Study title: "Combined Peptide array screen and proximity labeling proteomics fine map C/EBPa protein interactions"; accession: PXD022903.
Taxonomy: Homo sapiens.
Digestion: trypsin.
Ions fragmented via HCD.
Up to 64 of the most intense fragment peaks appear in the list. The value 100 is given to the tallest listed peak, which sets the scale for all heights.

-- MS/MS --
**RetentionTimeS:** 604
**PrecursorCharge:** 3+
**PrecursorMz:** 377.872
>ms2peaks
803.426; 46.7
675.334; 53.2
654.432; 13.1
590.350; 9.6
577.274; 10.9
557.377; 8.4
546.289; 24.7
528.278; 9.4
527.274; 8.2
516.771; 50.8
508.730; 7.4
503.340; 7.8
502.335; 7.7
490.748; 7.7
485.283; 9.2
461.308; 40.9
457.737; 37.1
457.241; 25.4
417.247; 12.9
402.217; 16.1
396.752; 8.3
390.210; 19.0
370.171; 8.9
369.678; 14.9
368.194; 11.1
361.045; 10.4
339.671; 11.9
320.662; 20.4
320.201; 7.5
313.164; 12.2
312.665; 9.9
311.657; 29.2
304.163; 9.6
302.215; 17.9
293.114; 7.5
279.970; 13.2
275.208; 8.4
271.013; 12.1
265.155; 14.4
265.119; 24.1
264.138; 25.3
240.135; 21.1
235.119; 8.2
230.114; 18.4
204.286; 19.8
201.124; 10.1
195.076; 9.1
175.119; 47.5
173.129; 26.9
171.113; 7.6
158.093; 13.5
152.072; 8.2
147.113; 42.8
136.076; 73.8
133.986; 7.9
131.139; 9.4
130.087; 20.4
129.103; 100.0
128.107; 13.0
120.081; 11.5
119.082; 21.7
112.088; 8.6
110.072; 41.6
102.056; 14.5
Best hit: VTQKEELER [99%]
Elemental formula: C47H82N14O18
Monoisotopic mass: 1130.5932 Da
Bond coverage: 8 of 8
From protein: Transcription factor MafK (MAFK, O60675)
Protein positions: 73-81
Observed mass: 1130.594 Da
Order not fixed by the main ion series: none
Assignments:
mz,ion
175.119,y1
304.163,y2
417.247,y3
546.289,y4
675.334,y5
803.426,y6
402.217,y6++
516.771,y8++
201.124,b2
158.093,y1-NH3
528.278,y4-H2O
457.241,y7-H2O++
457.737,y7-NH3++
173.129,a2
102.056,E immonium
112.088,R-NH3 immonium